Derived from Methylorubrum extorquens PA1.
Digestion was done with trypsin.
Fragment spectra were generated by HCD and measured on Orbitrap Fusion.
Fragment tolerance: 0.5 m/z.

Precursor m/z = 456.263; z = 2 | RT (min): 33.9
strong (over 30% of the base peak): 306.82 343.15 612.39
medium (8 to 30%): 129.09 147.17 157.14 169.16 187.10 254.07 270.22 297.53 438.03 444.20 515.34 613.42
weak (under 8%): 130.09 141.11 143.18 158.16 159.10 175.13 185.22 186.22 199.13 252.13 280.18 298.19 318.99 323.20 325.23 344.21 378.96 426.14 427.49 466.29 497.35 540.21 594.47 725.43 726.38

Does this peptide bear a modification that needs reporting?
No, none to report.

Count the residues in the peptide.
Length: 9 residues.

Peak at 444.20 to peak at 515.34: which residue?
Peak-to-peak difference 71.14; matches alanine (A), residue mass 71.04.

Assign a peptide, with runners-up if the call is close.
EGLPATPVK [secure]

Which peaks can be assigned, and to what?
y1 147.17
y3 343.15
y4 444.20
y5 515.34
y6 612.39
y6²⁺ 306.82
y7 725.43
b2 187.10
y1-H2O 129.09
y3-H2O 325.23
y5-H2O 497.35
y6-H2O 594.47
b2-H2O 169.16
a2 159.10
y6 isotope 613.42

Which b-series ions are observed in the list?
b2.

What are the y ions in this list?
y1, y3, y4, y5, y6 and y7.

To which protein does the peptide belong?
VOC family protein (KEC54_24000, A0AAX3WFC0), residues 90 to 98 (shared; other genes: 2).

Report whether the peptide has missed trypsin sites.
No missed sites.